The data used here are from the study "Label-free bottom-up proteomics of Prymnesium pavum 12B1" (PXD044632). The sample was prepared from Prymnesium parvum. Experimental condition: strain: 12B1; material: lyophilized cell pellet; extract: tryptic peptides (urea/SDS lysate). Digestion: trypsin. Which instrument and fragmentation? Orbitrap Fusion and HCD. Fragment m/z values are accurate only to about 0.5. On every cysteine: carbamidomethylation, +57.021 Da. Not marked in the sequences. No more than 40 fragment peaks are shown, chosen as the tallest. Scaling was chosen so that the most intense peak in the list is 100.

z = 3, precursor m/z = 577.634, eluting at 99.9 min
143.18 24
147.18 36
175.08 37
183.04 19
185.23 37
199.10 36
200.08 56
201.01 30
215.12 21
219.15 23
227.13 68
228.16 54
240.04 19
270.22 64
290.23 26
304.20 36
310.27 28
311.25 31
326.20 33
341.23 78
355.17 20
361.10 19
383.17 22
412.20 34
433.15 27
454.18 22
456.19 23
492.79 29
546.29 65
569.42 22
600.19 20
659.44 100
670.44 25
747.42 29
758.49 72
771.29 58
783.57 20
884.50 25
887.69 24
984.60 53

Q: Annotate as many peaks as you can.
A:
175.08 y1 +R
304.20 y2 +E
433.15 y3 +E
546.29 y4 +I
659.44 y5 +I
758.49 y6 +V
984.60 y8 +PE
492.79 y8^2+
600.19 b6
747.42 b7 +F
240.04 b2-18

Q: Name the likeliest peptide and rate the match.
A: EQAVTAFPEVIIEER
Confidence: 99%

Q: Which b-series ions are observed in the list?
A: b6 and b7.